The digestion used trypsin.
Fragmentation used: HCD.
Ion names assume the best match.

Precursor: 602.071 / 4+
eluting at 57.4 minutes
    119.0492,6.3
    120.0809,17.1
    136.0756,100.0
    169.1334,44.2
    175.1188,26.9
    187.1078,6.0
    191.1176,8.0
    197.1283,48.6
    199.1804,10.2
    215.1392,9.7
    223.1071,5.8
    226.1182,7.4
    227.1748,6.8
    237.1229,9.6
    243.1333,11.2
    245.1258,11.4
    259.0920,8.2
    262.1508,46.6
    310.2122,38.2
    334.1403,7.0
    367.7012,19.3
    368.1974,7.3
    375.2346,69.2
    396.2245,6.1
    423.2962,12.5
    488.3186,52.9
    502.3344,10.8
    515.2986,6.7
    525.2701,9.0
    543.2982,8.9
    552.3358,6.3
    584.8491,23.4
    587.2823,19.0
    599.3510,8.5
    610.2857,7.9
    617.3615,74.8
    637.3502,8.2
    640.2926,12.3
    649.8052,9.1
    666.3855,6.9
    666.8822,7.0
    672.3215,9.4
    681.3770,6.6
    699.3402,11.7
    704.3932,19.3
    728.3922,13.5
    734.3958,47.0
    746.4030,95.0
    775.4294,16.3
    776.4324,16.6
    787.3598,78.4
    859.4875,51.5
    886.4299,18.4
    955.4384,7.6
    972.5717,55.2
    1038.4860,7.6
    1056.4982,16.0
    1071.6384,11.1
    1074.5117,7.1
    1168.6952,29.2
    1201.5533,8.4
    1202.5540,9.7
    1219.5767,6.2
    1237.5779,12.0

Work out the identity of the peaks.
175.1188 y1
262.1508 y2
375.2346 y3
488.3186 y4
617.3615 y5
746.4030 y6
859.4875 y7
972.5717 y8
1071.6384 y9
1168.6952 y10
584.8491 y10++
666.3855 y11++
245.1258 b2
787.3598 b7
886.4299 b8
1074.5117 b10
1237.5779 b11
599.3510 y5-H2O
728.3922 y6-H2O
1056.4982 b10-H2O
169.1334 int(PV-CO)
187.1078 int(VS)
197.1283 int(PV)
199.1804 int(LI-CO)
215.1392 int(LE-CO)
226.1182 int(PQ)
227.1748 int(LI)
243.1333 int(LE)
259.0920 int(EE)
310.2122 int(PVL)
396.2245 int(PQGL)
423.2962 int(PVLI)
525.2701 int(PQGLE)
552.3358 int(PVLIE)
640.2926 int(PQGLED)
681.3770 int(PVLIEE)
120.0809 imm. F
136.0756 imm. Y
666.8822 y11++ isotope

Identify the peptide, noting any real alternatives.
#1 FPQGLEDVSTYPVLIEELLSR (99%)

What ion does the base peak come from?
The annotation at m/z 136.0756 is imm. Y, which stands for the immonium ion of tyrosine.

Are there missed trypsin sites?
Missed sites: 0.

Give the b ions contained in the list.
b2, b7, b8, b10 and b11.